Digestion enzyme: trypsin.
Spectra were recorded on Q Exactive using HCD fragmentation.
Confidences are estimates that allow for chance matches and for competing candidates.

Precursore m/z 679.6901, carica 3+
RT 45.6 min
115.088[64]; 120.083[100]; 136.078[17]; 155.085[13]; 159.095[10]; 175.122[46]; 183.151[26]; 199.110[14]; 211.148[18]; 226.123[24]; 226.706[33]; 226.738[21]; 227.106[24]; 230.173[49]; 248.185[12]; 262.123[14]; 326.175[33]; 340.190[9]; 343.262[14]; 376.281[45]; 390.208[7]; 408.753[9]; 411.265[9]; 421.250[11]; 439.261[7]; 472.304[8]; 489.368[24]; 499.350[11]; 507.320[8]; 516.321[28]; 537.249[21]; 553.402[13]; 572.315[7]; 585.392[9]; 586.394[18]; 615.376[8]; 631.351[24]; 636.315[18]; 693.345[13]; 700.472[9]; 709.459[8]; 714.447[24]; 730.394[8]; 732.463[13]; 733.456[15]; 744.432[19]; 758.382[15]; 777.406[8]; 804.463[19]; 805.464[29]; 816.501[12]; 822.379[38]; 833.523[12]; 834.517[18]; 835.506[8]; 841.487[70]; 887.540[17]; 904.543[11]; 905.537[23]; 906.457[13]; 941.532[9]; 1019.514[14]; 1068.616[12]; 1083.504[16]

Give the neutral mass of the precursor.
Evaluating 3 × (m/z − 1.00728) gives 2036.048 Da.

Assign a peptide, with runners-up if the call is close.
[TMT6plex]-C[Carbamidomethyl]M[Oxidation]VGEFNLPLDIIDR
Confidence: 99%

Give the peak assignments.
immonium F 120.083; y1 175.122; whole tag 230.173; int PLD 326.175; b1 390.208; y7++ 421.250; int LPLD 439.261; y4 516.321; b2 537.249; b3-CH4SO 572.315; y5 631.351; b3 636.315; b4 693.345; y6 744.432; b5-CH4SO 758.382; b5 822.379; y7 841.487; y9 1068.616; b7 1083.504

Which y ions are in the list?
y1, y4, y5, y6, y7 and y9.

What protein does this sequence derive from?
Geranylgeranyl diphosphate reductase, chloroplastic (CHLP, Q9CA67), residues 101 to 115.